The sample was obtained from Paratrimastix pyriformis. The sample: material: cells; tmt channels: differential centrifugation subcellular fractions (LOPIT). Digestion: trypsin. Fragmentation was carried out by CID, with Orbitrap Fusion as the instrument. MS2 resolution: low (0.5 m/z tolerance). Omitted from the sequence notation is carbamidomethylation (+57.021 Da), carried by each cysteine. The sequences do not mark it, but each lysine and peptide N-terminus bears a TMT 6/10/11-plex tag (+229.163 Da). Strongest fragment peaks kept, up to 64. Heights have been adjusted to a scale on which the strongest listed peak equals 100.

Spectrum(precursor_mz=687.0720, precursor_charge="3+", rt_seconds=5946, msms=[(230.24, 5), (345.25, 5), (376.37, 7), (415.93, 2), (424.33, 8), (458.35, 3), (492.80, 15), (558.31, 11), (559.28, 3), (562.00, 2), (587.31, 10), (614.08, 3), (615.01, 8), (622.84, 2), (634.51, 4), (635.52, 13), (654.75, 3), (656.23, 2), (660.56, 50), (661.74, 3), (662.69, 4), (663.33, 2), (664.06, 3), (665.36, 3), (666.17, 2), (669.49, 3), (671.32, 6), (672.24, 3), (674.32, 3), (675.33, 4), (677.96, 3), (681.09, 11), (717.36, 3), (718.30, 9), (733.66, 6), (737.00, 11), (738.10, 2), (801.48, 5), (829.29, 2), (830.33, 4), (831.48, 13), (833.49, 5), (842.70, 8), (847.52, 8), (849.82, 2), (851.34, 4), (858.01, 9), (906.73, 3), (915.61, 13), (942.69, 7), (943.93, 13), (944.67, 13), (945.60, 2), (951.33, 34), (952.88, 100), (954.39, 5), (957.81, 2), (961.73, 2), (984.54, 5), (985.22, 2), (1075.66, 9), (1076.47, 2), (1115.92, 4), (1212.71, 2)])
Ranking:
1. DLEMLLMHNKK	near certain, 99%
Modifications: only the fixed ones
Elemental formula: C83[13C]12H162N19[15N]3O23S2
Monoisotopic mass: 2058.1938 Da
Matched intensity: 36%
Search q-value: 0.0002
From protein: Ribosomal protein L32 (PAPYR_203, A0ABQ8UV44)
Order not shown by the fragments: none
Peaks accounted for:
  345.25 b1
  376.37 y1
  424.33 y3(2+)
  458.35 b2
  492.80 y4(2+)
  558.31 y5(2+)
  587.31 b3
  615.01 y6(2+)
  664.06 b9(2+)
  681.09 precursor-18(3+)
  718.30 b4
  733.66 y2
  737.00 y8(2+)
  801.48 y9(2+)
  831.48 b5
  842.70 b10(2+)
  847.52 y3
  858.01 y10(2+)
  944.67 b6
  945.60 b6+i
  984.54 y4
  1075.66 b7
  1076.47 b7+i
  1115.92 y5
  1212.71 b8